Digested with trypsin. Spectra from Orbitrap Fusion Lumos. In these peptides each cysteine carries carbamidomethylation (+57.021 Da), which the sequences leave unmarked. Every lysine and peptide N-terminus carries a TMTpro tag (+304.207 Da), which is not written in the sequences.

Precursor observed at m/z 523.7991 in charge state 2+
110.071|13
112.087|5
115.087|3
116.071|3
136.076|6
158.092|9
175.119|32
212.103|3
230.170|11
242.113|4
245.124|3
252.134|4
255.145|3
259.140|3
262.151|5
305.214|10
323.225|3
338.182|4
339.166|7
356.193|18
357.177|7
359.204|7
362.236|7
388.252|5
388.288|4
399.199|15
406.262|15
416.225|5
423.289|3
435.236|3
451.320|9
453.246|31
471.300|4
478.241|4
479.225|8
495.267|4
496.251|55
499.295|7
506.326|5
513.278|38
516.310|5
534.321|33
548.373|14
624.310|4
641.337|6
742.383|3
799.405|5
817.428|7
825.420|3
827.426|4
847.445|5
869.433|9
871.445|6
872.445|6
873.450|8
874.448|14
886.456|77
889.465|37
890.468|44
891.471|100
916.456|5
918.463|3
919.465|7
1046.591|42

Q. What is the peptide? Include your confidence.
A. TQPPGSR
ID confidence: 99%

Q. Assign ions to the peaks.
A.
- y1, 175.119
- y2, 262.151
- y4, 416.225
- y5, 513.278
- y6, 641.337
- b1, 406.262
- b2, 534.321
- y1-NH3, 158.092
- y2-NH3, 245.124
- y4-NH3, 399.199
- y5-H2O, 495.267
- y5-NH3, 496.251
- y6-NH3, 624.310
- b2-H2O, 516.310
- a2, 506.326
- prec, 1046.591
- PGS internal, 242.113
- PPG internal, 252.134
- PPGS internal, 339.166
- imm(R-NH3), 112.087
- cleaved tag, 305.214

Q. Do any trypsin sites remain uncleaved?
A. Zero missed sites.

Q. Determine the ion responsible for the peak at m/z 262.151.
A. At m/z 262.151: y2, corresponding to the last 2 residues (SR), charge 1+.